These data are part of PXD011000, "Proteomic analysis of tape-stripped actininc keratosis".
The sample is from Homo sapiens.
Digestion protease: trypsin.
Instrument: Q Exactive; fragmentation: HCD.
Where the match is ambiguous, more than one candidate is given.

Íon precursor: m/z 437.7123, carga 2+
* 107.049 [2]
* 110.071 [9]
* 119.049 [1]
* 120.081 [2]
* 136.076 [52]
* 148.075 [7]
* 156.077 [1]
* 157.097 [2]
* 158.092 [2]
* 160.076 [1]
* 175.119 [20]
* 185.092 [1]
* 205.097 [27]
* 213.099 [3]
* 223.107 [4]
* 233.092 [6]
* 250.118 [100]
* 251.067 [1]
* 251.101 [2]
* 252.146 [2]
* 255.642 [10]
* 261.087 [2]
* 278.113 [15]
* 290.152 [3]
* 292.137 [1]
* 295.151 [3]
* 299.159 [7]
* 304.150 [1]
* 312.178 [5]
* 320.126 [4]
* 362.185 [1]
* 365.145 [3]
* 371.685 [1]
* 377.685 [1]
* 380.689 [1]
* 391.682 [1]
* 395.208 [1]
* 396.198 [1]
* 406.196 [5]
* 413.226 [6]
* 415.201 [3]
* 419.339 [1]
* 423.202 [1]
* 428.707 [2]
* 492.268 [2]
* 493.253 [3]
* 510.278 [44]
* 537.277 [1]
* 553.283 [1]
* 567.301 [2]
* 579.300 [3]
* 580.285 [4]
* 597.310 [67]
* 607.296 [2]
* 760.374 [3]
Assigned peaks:
ion	m/z
y1 +R	175.12
y2 +H	312.18
y3 +T	413.23
y4 +P	510.28
y4++	255.64
y5 +S	597.31
y5++	299.16
y6 +Y	760.37
y6++	380.69
b2 +[+57.0215]-GY	278.11
b3 +S	365.15
y1-NH3	158.09
y2-NH3	295.15
y3-NH3	396.20
y4-H2O	492.27
y4-NH3	493.25
y5-H2O	579.30
y5-NH3	580.29
y5-H2O++	290.15
y6-H2O++	371.69
a2	250.12
precursor-H2O++	428.71
int SP-CO	157.10
int SP	185.09
int YS-CO	223.11
int YS-H2O	233.09
int YS	251.10
immonium H	110.07
immonium Y	136.08
Possible identities: {"[+57.0215]-GYSPTHR": "probable"}
Formula: C37H55N13O12
Calculated monoisotopic mass: 873.4093 Da
Mass error: +0.8 ppm
Intensity explained: 83%
Cleavages seen: 6 of 6
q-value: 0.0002
Protein match: Filaggrin (FLG, P20930)
Order taken from the database: none